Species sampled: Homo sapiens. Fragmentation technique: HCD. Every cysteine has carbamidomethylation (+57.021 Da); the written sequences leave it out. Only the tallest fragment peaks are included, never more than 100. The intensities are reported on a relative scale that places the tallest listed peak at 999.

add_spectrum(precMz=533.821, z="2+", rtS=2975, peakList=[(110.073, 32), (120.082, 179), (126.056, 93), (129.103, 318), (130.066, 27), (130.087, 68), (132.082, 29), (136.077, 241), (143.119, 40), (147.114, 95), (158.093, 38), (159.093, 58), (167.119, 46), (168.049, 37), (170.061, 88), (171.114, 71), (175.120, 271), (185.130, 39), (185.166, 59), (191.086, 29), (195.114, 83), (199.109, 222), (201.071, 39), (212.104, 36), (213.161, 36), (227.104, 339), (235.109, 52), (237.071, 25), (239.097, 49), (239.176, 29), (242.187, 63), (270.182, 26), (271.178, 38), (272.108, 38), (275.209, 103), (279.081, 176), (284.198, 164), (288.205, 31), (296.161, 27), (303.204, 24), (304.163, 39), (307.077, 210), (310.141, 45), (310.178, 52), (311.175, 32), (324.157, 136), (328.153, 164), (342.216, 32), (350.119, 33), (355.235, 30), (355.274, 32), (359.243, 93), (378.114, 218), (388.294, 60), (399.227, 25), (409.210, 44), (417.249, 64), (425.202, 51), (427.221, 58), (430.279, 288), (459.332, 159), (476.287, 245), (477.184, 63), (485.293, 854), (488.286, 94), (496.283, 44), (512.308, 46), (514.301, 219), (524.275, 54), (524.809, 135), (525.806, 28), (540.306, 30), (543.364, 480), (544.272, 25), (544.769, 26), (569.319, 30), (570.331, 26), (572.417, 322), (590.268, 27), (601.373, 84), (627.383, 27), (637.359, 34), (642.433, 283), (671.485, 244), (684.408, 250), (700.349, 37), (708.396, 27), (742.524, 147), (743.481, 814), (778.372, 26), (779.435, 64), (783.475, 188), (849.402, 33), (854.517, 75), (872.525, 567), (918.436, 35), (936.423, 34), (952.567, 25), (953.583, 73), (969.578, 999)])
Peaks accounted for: y1-17 158.093, a2 167.119, y1 175.120, int(LA) 185.130, int(VL-28) 185.166, b2 195.114, int(PE-28) 199.109, int(VL) 213.161, int(PE) 227.104, y2-17 271.178, int(VLA) 284.198, y2 288.205, a3 296.161, int(PET-18) 310.141, b3 324.157, int(PET) 328.153, y3-17 342.216, int(VLAA) 355.235, y3 359.243, b4 425.202, int(PETV) 427.221, y4 430.279, y9-18^2+ 476.287, y9^2+ 485.293, a5 496.283, b5 524.275, p-18^2+ 524.809, int(PETVL) 540.306, y5 543.364, b6 637.359, y6 642.433, b7 708.396, y7 743.481, b8 779.435, y8-18 854.517, y8 872.525, y9 969.578
Sequences that fit:
- PPETVLAALR (confident)
PTMs: none | Chemical formula: C48H83N13O14 | Explained intensity: 58% | Bond coverage: 9 of 9 | Taxon: Homo sapiens | Precursor neutral mass: 1065.627 Da | Residues whose order the peaks leave open: none